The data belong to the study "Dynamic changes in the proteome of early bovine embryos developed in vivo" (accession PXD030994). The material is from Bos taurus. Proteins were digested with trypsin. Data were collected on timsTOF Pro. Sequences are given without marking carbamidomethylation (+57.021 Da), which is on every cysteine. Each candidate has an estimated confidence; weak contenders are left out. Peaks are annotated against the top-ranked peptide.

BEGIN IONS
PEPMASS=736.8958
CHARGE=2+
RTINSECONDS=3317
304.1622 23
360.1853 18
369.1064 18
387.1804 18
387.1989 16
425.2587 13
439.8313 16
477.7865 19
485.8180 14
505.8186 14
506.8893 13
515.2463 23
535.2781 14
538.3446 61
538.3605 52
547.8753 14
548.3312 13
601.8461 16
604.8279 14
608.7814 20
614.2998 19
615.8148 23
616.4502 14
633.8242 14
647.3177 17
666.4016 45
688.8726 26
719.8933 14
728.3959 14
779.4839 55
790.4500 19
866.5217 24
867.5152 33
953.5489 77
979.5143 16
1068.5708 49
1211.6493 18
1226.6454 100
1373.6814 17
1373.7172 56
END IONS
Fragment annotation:
425.26	y3 +HLR
538.34	y4 +I
666.40	y5 +Q
779.48	y6 +L
866.52	y7 +S
953.55	y8 +S
1068.57	y9 +D
1226.65	y11 +GT
1373.72	y12 +F
304.16	b3 +VFG
604.83	y11-H2O++
387.20	b4-H2O
Matches:
1. VFGTDSSLQIHLR: 99%
PTMs: none
Protein: Sal-like protein 4 (SALL4, A0AAA9S6K0)
Neutral mass: 1471.777 Da
Order not shown by the fragments: H11-R13